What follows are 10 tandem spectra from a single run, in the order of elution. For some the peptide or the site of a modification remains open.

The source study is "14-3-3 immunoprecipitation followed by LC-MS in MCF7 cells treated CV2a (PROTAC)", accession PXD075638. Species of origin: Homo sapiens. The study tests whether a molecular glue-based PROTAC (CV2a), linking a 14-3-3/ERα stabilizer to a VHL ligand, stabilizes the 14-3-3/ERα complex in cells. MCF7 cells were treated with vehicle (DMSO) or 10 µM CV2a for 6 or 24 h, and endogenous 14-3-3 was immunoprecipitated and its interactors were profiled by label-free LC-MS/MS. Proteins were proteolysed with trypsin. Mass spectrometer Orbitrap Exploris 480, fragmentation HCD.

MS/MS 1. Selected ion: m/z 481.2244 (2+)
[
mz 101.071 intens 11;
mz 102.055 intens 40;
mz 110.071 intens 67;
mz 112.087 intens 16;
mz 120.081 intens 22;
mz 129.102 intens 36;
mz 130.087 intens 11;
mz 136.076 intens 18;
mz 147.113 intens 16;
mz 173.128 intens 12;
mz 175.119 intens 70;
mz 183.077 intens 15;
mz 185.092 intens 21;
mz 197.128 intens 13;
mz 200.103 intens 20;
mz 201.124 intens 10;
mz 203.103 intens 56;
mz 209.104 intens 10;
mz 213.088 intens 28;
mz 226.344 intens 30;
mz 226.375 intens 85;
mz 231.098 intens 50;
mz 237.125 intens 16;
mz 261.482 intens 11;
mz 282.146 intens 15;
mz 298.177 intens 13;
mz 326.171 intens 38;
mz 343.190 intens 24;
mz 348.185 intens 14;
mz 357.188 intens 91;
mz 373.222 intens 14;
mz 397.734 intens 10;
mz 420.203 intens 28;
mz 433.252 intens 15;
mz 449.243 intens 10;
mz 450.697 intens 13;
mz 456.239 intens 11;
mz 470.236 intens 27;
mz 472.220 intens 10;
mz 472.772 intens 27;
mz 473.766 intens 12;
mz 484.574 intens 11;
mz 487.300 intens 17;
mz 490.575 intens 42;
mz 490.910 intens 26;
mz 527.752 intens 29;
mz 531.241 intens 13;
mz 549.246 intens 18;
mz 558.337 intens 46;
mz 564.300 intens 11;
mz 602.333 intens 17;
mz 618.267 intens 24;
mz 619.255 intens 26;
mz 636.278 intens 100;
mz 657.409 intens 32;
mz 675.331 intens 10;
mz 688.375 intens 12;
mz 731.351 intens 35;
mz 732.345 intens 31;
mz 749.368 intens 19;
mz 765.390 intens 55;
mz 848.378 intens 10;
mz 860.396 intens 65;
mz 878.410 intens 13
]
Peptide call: TEIS(-18.01)EMNR
Confidence: 0.55
Close rivals: TEISE(-18.01)MNR (0.10)
Matched peaks for the leading candidate:
| m/z | ion |
|---|---|
| 175.119 | y(1) |
| 420.203 | y(3) |
| 549.246 | y(4) |
| 618.267 | y(5) |
| 731.351 | y(6) |
| 860.396 | y(7) |
| 231.098 | b(2) |
| 531.241 | y(4)-H2O |
| 213.088 | b(2)-H2O |
| 326.171 | b(3)-H2O |
| 203.103 | a(2) |
| 472.220 | parent-H2O 2+ |
| 102.055 | imm E |
| 112.087 | imm R-NH3 |

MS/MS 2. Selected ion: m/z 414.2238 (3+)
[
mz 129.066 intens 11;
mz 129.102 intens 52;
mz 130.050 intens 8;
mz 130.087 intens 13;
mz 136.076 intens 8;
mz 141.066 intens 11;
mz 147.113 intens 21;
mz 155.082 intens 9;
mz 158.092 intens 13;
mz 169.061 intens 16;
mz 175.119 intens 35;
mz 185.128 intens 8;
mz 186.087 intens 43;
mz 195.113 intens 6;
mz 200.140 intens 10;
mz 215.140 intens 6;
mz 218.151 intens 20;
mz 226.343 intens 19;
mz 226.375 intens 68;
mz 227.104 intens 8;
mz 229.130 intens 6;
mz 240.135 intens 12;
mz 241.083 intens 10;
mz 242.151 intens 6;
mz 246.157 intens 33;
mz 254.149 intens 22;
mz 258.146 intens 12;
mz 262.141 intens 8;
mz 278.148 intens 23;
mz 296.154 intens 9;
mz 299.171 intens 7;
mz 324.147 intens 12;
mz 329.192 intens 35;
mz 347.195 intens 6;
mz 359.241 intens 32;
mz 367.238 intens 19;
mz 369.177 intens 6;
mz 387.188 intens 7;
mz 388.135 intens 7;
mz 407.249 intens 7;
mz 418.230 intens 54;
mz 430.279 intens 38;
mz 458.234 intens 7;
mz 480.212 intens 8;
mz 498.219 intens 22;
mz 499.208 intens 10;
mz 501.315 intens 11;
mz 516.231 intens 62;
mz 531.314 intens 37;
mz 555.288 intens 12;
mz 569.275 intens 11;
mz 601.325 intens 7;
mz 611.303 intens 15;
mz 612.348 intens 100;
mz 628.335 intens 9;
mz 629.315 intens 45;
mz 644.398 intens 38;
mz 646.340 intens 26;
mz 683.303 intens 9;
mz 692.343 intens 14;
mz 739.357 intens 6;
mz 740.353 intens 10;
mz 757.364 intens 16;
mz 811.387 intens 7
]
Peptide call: KEEELQ(-17.03)AALAR
Confidence: 0.75
Matched peaks:
| m/z | ion |
|---|---|
| 175.119 | y(1) |
| 246.157 | y(2) |
| 359.241 | y(3) |
| 430.279 | y(4) |
| 501.315 | y(5) |
| 612.348 | y(6) |
| 258.146 | b(2) |
| 387.188 | b(3) |
| 516.231 | b(4) |
| 629.315 | b(5) |
| 740.353 | b(6) |
| 811.387 | b(7) |
| 158.092 | y(1)-NH3 |
| 229.130 | y(2)-NH3 |
| 240.135 | b(2)-H2O |
| 369.177 | b(3)-H2O |
| 498.219 | b(4)-H2O |
| 499.208 | b(4)-NH3 |
| 611.303 | b(5)-H2O |
| 601.325 | a(5) |
| 388.135 | EEE internal |

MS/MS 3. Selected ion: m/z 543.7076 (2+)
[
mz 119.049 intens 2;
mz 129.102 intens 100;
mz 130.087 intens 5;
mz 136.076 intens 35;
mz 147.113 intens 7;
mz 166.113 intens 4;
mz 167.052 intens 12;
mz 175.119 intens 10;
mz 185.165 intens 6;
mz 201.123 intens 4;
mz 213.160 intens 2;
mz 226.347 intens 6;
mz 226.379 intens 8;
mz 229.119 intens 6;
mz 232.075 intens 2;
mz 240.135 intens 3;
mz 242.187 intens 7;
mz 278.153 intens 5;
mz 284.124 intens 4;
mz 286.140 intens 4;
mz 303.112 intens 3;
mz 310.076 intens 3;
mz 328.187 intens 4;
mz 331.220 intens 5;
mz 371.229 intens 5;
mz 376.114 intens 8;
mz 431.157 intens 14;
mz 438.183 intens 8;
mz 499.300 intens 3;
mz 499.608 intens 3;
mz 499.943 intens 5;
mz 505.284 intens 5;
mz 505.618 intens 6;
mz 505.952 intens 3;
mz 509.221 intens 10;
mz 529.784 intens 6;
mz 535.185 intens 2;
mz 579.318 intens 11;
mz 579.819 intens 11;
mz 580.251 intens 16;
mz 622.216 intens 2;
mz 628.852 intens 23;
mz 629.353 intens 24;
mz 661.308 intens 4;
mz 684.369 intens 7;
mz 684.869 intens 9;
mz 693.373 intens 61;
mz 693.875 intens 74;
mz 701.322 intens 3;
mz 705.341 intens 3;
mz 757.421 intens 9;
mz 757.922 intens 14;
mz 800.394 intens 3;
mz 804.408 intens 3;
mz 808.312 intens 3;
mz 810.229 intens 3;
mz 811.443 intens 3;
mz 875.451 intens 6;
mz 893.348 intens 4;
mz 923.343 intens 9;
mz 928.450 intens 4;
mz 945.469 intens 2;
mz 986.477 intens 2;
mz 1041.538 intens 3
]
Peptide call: YDD(-18.01)MAAC(+57.02)MK
Confidence: 0.50
Close rivals: YD(-18.01)DMAAC(+57.02)MK (0.20)
Matched peaks for the leading candidate:
| m/z | ion |
|---|---|
| 147.113 | y(1) |
| 278.153 | y(2) |
| 438.183 | y(3) |
| 509.221 | y(4) |
| 808.312 | y(7) |
| 923.343 | y(8) |
| 376.114 | b(3) |
| 129.102 | y(1)-H2O |
| 130.087 | y(1)-NH3 |
| 136.076 | imm Y |

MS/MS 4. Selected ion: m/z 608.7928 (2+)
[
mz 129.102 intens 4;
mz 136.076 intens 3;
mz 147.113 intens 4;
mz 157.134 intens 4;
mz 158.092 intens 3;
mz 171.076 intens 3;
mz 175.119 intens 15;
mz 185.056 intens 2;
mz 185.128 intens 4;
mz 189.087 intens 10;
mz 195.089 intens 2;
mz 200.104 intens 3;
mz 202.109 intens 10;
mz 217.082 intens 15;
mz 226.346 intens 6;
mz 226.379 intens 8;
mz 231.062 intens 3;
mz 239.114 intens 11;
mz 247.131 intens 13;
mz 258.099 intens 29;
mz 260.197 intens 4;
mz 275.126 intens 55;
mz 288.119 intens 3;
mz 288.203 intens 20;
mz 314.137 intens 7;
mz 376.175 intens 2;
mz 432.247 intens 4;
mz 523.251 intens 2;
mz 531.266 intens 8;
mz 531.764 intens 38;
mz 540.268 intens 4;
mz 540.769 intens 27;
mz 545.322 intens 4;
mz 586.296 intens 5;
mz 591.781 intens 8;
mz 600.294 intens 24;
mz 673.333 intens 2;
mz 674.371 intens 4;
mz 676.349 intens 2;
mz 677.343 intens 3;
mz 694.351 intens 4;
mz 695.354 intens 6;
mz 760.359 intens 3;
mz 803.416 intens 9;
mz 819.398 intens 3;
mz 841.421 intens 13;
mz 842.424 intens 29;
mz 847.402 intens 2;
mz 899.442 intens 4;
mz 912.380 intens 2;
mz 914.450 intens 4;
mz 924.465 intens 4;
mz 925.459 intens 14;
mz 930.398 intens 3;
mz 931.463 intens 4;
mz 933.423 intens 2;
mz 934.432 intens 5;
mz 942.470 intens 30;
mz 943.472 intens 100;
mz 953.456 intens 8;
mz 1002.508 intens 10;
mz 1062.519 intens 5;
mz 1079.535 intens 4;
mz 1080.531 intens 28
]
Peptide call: HHTFYNELR
Confidence: 0.90
Matched peaks:
| m/z | ion |
|---|---|
| 175.119 | y(1) |
| 288.203 | y(2) |
| 694.351 | y(5) |
| 841.421 | y(6) |
| 942.470 | y(7) |
| 1079.535 | y(8) |
| 540.268 | y(8) 2+ |
| 275.126 | b(2) |
| 376.175 | b(3) |
| 158.092 | y(1)-NH3 |
| 676.349 | y(5)-H2O |
| 924.465 | y(7)-H2O |
| 531.266 | y(8)-H2O 2+ |
| 247.131 | a(2) |
| 136.076 | imm Y |

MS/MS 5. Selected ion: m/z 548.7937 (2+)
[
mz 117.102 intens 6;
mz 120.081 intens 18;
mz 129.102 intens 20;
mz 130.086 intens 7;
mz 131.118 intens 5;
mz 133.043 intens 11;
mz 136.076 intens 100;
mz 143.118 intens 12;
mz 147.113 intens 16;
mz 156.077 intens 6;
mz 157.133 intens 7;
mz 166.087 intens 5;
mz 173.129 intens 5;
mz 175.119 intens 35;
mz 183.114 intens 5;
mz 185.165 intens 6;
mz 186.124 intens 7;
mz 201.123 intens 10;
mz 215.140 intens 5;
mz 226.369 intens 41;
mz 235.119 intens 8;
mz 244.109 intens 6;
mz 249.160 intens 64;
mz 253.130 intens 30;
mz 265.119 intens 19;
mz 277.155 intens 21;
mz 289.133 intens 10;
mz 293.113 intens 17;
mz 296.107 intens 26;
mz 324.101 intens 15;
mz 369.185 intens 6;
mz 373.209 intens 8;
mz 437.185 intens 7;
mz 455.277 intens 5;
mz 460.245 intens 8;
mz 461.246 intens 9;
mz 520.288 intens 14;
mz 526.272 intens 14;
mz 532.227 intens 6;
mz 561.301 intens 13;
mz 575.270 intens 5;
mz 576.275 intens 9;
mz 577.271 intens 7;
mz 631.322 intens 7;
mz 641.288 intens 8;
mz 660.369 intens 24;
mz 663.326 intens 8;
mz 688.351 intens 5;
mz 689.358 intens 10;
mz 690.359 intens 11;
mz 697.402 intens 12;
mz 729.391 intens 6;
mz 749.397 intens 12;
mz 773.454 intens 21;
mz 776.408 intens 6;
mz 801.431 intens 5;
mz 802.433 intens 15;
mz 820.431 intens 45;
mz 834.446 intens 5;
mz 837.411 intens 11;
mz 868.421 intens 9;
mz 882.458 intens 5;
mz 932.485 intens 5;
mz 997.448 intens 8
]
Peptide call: YIATQGPLPH
Confidence: 0.99
Matched peaks:
| m/z | ion |
|---|---|
| 156.077 | y(1) |
| 253.130 | y(2) |
| 520.288 | y(5) |
| 749.397 | y(7) |
| 820.431 | y(8) |
| 277.155 | b(2) |
| 235.119 | y(2)-H2O |
| 631.322 | y(6)-NH3 |
| 249.160 | a(2) |
| 136.076 | imm Y |

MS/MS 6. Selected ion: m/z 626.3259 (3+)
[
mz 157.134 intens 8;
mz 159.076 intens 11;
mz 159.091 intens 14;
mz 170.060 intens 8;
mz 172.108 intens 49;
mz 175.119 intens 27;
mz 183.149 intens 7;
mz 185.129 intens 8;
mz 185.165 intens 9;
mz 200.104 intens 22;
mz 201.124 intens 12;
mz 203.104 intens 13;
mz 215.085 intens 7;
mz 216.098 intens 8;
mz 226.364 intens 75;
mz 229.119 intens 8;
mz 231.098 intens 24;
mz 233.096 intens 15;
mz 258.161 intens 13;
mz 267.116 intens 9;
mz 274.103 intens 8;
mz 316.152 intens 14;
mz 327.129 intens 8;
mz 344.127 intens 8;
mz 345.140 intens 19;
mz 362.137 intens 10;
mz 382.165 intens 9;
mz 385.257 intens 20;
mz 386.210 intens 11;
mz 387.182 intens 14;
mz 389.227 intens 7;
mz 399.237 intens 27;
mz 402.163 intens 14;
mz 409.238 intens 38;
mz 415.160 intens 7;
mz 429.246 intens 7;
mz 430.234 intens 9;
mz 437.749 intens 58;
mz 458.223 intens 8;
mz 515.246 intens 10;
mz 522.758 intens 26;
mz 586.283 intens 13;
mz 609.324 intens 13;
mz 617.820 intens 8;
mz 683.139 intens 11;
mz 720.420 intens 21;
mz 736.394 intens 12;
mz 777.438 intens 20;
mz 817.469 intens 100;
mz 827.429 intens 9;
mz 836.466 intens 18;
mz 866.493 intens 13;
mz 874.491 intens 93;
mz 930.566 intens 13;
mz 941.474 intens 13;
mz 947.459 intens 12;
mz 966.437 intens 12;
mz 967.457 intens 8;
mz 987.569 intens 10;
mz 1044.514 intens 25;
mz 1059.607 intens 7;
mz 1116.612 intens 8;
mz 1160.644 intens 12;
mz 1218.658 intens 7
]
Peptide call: (+57.02)-AASDIAMTELPPTHPIR
Confidence: 0.75
Matched peaks:
| m/z | ion |
|---|---|
| 175.119 | y(1) |
| 385.257 | y(3) |
| 720.420 | y(6) |
| 817.469 | y(7) |
| 409.238 | y(7) 2+ |
| 1160.644 | y(10) |
| 200.104 | b(2) |
| 402.163 | b(4) |
| 515.246 | b(5) |
| 586.283 | b(6) |
| 172.108 | a(2) |
| 274.103 | ASD internal |
| 316.152 | SDI internal |
| 344.127 | MTE-H2O internal |
| 362.137 | MTE internal |

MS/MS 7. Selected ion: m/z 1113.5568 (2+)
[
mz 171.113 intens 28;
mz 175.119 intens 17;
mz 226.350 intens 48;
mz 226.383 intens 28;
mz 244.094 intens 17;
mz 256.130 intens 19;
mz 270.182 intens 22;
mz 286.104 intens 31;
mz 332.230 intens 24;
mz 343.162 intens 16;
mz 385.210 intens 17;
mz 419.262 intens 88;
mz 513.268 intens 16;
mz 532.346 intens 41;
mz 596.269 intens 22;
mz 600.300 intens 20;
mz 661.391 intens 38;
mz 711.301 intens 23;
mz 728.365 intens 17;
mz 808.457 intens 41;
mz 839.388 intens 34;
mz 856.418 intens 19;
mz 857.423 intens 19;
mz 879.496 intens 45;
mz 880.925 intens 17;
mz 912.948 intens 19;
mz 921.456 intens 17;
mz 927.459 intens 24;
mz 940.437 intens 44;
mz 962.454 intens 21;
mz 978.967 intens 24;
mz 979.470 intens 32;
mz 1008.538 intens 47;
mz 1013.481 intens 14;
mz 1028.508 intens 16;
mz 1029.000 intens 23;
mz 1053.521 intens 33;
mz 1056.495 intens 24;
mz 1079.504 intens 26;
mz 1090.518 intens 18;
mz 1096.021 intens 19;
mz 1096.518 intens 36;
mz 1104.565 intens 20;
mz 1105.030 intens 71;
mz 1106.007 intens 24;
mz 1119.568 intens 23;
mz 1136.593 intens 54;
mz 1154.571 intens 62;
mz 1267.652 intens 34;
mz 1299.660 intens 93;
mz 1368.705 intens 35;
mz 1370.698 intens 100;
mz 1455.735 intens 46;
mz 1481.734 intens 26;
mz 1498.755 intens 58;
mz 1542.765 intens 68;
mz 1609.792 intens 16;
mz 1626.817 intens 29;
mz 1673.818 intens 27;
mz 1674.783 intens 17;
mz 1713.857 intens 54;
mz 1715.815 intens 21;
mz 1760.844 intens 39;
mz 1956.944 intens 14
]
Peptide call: GIVDQSQQAYQEAFEISK(+57.02)K
Confidence: 0.70
Matched peaks:
| m/z | ion |
|---|---|
| 332.230 | y(2) |
| 419.262 | y(3) |
| 532.346 | y(4) |
| 661.391 | y(5) |
| 808.457 | y(6) |
| 879.496 | y(7) |
| 1008.538 | y(8) |
| 1136.593 | y(9) |
| 1299.660 | y(10) |
| 1370.698 | y(11) |
| 1498.755 | y(12) |
| 1626.817 | y(13) |
| 1713.857 | y(14) |
| 857.423 | y(14) 2+ |
| 921.456 | y(15) 2+ |
| 1956.944 | y(16) |
| 978.967 | y(16) 2+ |
| 1028.508 | y(17) 2+ |
| 171.113 | b(2) |
| 270.182 | b(3) |
| 385.210 | b(4) |
| 513.268 | b(5) |
| 600.300 | b(6) |
| 728.365 | b(7) |
| 856.418 | b(8) |
| 927.459 | b(9) |
| 1090.518 | b(10) |
| 1119.568 | y(9)-NH3 |
| 1481.734 | y(12)-NH3 |
| 1609.792 | y(13)-NH3 |
| 912.948 | y(15)-NH3 2+ |
| 839.388 | b(8)-NH3 |
| 244.094 | DQ internal |
| 343.162 | VDQ internal |
| 979.470 | y(16) 2+ isotope |

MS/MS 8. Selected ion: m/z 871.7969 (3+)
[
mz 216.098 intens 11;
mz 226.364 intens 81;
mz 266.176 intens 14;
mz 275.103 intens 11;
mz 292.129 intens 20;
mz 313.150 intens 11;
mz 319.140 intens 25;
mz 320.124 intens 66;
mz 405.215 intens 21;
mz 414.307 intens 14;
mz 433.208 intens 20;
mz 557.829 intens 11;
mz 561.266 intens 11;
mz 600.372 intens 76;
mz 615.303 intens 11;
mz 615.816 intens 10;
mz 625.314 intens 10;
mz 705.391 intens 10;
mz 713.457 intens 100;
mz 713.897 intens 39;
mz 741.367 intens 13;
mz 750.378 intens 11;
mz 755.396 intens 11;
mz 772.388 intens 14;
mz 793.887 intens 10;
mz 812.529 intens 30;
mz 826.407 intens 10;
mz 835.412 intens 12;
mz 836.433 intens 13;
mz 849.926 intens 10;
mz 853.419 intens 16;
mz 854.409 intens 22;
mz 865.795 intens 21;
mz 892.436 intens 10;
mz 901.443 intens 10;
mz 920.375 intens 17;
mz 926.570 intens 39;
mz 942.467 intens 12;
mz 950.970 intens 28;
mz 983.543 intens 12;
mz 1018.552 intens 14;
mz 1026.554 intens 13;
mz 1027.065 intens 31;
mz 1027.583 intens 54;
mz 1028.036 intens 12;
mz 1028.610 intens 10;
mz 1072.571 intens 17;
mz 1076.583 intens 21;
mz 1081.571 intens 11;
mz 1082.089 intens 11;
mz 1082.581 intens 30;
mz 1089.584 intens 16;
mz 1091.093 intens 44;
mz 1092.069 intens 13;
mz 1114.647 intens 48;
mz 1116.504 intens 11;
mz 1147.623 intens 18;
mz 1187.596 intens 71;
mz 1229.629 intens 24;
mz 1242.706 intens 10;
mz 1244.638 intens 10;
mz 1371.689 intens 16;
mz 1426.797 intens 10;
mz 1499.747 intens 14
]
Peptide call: unidentified

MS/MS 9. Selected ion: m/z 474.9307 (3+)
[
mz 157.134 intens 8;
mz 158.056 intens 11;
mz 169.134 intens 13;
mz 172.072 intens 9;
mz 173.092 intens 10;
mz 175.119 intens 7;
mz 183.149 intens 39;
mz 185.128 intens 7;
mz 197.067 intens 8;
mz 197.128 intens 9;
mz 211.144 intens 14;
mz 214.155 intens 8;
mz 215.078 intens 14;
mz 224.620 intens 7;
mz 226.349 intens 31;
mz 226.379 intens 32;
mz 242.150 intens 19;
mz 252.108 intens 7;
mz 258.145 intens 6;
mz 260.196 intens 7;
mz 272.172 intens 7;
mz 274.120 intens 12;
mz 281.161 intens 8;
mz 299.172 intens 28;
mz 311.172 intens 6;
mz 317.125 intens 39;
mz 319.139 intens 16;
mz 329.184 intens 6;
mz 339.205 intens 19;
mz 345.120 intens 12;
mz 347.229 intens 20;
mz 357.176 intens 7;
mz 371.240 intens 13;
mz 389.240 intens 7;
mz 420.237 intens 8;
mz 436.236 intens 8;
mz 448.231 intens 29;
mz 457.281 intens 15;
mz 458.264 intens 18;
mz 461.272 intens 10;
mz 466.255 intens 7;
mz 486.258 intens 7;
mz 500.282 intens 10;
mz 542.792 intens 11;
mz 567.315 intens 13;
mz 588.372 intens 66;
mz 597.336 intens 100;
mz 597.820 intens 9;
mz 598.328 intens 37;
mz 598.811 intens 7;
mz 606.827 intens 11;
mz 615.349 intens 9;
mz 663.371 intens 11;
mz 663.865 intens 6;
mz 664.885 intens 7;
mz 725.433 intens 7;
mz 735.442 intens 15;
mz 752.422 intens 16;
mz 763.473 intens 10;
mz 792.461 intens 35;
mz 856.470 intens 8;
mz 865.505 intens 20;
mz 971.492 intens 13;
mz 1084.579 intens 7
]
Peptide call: PLQIDMKPEVPR
Confidence: 0.99
Matched peaks:
| m/z | ion |
|---|---|
| 175.119 | y(1) |
| 272.172 | y(2) |
| 371.240 | y(3) |
| 500.282 | y(4) |
| 597.336 | y(5) |
| 299.172 | y(5) 2+ |
| 725.433 | y(6) |
| 856.470 | y(7) |
| 971.492 | y(8) |
| 486.258 | y(8) 2+ |
| 1084.579 | y(9) |
| 542.792 | y(9) 2+ |
| 606.827 | y(10) 2+ |
| 663.371 | y(11) 2+ |
| 211.144 | b(2) |
| 339.205 | b(3) |
| 567.315 | b(5) |
| 597.820 | y(10)-H2O 2+ |
| 183.149 | a(2) |
| 357.176 | QID internal |

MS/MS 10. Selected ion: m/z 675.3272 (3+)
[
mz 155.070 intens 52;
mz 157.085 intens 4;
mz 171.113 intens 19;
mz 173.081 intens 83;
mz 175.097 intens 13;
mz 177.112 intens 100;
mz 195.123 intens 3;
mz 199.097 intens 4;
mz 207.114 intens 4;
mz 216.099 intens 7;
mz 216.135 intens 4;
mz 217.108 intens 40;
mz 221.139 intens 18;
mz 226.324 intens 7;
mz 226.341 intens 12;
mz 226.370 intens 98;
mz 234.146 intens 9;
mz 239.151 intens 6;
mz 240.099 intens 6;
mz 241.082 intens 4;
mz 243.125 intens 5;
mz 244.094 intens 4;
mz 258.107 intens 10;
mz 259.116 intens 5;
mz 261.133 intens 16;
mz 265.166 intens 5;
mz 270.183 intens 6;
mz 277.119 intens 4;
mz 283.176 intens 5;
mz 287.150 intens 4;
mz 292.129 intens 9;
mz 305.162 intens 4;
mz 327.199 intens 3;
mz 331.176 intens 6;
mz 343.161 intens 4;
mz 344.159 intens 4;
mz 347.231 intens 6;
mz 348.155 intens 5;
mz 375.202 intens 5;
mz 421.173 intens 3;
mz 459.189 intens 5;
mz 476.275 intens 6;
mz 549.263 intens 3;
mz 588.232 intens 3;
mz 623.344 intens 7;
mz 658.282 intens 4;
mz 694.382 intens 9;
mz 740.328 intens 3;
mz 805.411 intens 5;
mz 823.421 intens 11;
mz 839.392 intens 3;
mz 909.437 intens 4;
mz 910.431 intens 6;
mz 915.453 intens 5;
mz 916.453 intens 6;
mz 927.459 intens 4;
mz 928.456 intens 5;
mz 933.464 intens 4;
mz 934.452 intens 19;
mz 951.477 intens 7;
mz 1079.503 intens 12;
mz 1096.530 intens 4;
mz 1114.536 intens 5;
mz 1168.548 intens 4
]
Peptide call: GIVDQSQ(-17.03)QAYQEAFEISK
Confidence: 0.20
Close rivals: GIVDQSQQ(-17.03)AYQEAFEISK (0.20); GIVDQ(-17.03)SQQAYQEAFEISK (0.20); GIVDQSQQAYQ(-17.03)EAFEISK (0.15)
Matched peaks for the leading candidate:
| m/z | ion |
|---|---|
| 234.146 | y(2) |
| 347.231 | y(3) |
| 476.275 | y(4) |
| 623.344 | y(5) |
| 694.382 | y(6) |
| 823.421 | y(7) |
| 951.477 | y(8) |
| 1114.536 | y(9) |
| 171.113 | b(2) |
| 270.183 | b(3) |
| 839.392 | b(8) |
| 910.431 | b(9) |
| 216.135 | y(2)-H2O |
| 805.411 | y(7)-H2O |
| 933.464 | y(8)-H2O |
| 934.452 | y(8)-NH3 |
| 1096.530 | y(9)-H2O |
| 549.263 | y(9)-NH3 2+ |
| 1168.548 | y(10)-NH3 |